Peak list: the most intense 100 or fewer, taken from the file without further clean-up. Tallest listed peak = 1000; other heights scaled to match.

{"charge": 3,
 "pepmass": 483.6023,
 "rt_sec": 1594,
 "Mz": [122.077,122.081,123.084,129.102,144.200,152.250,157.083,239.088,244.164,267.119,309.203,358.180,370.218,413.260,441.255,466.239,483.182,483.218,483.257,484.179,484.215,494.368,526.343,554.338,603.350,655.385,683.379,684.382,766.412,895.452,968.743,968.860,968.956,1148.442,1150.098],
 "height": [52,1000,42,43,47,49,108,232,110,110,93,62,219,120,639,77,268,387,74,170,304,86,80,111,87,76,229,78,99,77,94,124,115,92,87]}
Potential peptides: {"RVNALEYVM(ox)IPK": "confident"}
Formula: C65H109N17O18S
Theoretical neutral mass: 1447.7857 Da
Precursor mass error: -0.4 ppm
Matched intensity: 36%
Bonds covered: 6 of 11
Source protein: ATP synthase subunit D (SS50377_16994, V6LFK1)
Location: 163-174
Taxon: Spironucleus salmonicida
Measured neutral mass: 1447.785 Da
Residues the ladder does not order: R1-N3, V8-I10, P11-K12
Peak identities:
129.102 y1-H2O
244.164 y2
358.180 int. M(ox)IP
370.218 b3
413.260 a4
441.255 b4
526.343 a5
554.338 b5
603.350 y5
655.385 a6
683.379 b6
684.382 b6 iso1
766.412 y6
895.452 y7

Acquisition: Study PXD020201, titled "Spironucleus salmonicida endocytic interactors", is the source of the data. Material from Spironucleus salmonicida was analysed. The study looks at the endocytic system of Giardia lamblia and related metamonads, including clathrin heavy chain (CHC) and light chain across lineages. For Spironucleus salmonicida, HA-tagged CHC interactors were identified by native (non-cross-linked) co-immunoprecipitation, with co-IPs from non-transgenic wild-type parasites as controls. Native anti-HA co-immunoprecipitation from wild-type and HA-CHC transgenic S. salmonicida trophozoites without cross-linking; SDS-PAGE, Instant blue staining, in-gel trypsin digestion; label-free LC-MS/MS on Orbitrap Fusion Lumos; Scaffold spectral-count filtering. Enzyme used for proteolysis: trypsin. Instrument: Orbitrap Fusion Lumos.